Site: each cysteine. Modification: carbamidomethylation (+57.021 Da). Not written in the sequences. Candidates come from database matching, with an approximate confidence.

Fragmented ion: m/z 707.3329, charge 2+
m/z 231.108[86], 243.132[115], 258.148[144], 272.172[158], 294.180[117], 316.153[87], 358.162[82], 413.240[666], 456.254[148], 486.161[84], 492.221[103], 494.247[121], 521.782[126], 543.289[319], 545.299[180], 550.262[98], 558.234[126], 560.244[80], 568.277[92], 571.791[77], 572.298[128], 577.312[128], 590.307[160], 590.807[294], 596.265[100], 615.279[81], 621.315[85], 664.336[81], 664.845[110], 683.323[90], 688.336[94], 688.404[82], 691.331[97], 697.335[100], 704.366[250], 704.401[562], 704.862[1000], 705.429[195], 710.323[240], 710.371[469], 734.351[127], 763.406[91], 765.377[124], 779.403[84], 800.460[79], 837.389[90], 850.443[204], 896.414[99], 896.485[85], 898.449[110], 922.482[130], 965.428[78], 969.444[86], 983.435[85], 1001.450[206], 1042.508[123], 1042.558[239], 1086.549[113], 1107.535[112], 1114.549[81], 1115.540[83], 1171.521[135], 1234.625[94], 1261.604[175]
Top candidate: IEGSFDSGIVDM(+15.99)K
How sure: tentative
Annotated peaks:
  1171.521 y11
  765.377 y7
  243.132 b2
  1107.535 y11-CH4SO

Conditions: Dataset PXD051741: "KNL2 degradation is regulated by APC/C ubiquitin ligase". Source species: Arabidopsis thaliana. Digest: trypsin. The instrument was maXis.